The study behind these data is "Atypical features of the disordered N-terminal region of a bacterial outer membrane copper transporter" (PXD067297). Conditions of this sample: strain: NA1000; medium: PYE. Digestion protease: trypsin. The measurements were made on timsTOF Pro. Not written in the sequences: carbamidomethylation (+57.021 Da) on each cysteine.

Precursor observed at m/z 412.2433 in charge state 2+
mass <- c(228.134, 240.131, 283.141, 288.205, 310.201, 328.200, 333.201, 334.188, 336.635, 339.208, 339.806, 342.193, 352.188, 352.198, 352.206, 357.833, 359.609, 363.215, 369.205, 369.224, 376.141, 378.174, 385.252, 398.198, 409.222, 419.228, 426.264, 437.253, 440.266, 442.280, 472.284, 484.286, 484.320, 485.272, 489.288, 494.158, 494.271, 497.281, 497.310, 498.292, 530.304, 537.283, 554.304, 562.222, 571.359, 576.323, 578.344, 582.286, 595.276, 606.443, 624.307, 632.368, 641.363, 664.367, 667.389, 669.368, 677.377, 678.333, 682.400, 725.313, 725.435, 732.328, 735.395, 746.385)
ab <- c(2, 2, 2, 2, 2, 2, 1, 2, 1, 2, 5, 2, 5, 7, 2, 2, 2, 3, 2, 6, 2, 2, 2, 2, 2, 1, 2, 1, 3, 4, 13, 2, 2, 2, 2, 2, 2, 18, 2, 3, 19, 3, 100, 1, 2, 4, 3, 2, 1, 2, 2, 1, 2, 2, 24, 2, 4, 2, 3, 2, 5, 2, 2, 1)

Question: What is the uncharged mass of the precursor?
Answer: Mass (neutral) 822.472 Da, computed as (m/z − 1.00728) × 2.

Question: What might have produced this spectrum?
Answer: GVLGGAPPR
Conf.: 0.99
Other candidates: none

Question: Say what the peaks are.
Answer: {"internal LGG": 228.134, "internal GGAP": 283.141, "y3-NH3": 352.198, "y3": 369.224, "b6-H2O": 437.253, "y4": 440.266, "y5": 497.281, "y6-NH3": 537.283, "y6": 554.304, "y7": 667.389}